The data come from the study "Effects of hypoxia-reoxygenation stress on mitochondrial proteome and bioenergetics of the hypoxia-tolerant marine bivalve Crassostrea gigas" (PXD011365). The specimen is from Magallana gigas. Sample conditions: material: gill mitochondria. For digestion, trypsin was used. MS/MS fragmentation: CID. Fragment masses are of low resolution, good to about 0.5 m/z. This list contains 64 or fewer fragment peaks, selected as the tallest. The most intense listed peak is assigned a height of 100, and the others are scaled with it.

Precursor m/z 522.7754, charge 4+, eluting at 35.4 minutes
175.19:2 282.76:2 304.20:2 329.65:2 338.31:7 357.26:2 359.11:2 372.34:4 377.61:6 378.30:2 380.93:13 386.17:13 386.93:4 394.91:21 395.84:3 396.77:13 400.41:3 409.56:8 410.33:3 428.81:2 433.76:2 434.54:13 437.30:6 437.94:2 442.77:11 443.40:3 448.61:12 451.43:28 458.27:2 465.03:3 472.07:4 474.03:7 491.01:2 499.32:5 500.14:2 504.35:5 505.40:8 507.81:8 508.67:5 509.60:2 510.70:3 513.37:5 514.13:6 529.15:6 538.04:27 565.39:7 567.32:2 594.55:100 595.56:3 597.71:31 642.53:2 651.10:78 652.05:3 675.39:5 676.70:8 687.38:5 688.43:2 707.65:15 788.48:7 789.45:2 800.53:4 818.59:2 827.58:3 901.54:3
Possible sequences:
1) FRENQLILQEEQEKQR, 0.99
Peaks accounted for: 175.19 = y1, 394.91 = b6(2+), 396.77 = y9(3+), 409.56 = y6(2+), 434.54 = y10(3+), 451.43 = b7(2+), 507.81 = b8(2+), 538.04 = y8(2+), 594.55 = y9(2+), 651.10 = y10(2+), 675.39 = b5, 707.65 = y11(2+), 788.48 = b6, 789.45 = b6+i, 901.54 = b7